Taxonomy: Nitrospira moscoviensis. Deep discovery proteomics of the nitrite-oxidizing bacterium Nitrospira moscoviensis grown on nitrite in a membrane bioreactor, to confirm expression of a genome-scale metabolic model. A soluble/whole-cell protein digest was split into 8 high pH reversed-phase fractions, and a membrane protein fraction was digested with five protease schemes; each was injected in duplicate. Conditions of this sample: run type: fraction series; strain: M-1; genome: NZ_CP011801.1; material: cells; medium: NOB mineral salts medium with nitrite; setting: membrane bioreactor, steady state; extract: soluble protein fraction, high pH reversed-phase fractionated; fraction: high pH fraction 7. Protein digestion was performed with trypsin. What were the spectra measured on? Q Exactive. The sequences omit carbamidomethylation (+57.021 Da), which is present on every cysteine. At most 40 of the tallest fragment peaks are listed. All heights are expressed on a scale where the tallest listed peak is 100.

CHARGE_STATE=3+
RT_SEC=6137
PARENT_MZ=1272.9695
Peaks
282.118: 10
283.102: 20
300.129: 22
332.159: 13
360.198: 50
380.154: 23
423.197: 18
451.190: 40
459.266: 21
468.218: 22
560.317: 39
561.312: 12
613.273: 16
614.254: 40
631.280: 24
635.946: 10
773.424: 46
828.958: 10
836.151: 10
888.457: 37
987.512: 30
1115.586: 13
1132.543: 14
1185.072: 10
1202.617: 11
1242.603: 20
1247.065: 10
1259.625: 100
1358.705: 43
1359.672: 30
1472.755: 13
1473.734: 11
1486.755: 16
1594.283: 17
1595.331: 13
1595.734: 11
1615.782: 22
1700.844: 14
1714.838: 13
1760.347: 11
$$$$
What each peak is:
1259.63,y12
360.20,y3
773.42,y7
1358.71,y13
614.25,b6-NH3
451.19,b5-NH3
560.32,y5
888.46,y8
987.51,y9
631.28,b6
380.15,b4-NH3
1615.78,y15
300.13,b3
468.22,b5
459.27,y4
283.10,b3-NH3
1242.60,y12-NH3
1486.76,y14
613.27,b6-H2O
1115.59,y10
332.16,internal-PAY
1714.84,y16
1202.62,y11
282.12,b3-H2O
Candidate: QGNPAYPMPLPHISGSDVAGLVEQVGSQVDNVTVGQR - 0.90
Mass error: -0.9 ppm; Bond coverage: 16 of 36; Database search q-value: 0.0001; Protein: Putative NAD-dependent alcohol dehydrogenase (NITMOv2_1733, A0A0K2GB28); Protein positions: 48-84; Organism: Nitrospira moscoviensis